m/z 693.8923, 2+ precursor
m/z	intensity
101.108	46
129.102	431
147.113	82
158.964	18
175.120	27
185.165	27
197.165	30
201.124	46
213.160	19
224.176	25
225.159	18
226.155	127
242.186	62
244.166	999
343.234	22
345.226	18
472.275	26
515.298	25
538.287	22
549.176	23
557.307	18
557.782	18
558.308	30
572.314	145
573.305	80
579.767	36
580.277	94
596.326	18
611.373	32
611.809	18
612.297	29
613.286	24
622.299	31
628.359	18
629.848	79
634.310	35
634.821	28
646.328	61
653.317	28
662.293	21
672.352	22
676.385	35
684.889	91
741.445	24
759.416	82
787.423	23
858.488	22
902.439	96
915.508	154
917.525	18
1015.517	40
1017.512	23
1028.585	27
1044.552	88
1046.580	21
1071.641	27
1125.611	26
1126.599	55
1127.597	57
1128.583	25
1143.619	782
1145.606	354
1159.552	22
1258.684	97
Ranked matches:
1. KLTEGVLMRDPK [confident, 99%]
Precursor mass error: -0.0 ppm; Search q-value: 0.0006; Source protein: E3 ubiquitin-protein ligase RNF31 (RNF31, Q96EP0); Residues: 784-795; Neutral mass: 1385.770 Da; Residues whose order the peaks leave open: none
Assignments:
mz,ion
147.113,y1
244.166,y2
515.298,y4
646.328,y5
759.416,y6
858.488,y7
915.508,y8
1044.552,y9
1145.606,y10
573.305,y10²⁺
1258.684,y11
629.848,y11²⁺
242.186,b2
343.234,b3
472.275,b4
628.359,b6
741.445,b7
1028.585,b9
1143.619,b10
572.314,b10²⁺
129.102,y1-H2O
226.155,y2-H2O
1127.597,y10-H2O
1128.583,y10-NH3
224.176,b2-H2O
225.159,b2-NH3
1125.611,b10-H2O
1126.599,b10-NH3
101.108,a1
684.889,parent-H2O²⁺
185.165,int VL-CO
213.160,int VL

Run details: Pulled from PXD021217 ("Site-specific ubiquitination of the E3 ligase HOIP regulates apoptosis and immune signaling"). Sampled organism(s): Homo sapiens. Experimental condition: strain: HEK293T; material: cells; extract: GST-linear TUBE pulldown, in-gel tryptic digest. Peptides were produced with trypsin as the protease. These are HCD spectra acquired on Q Exactive.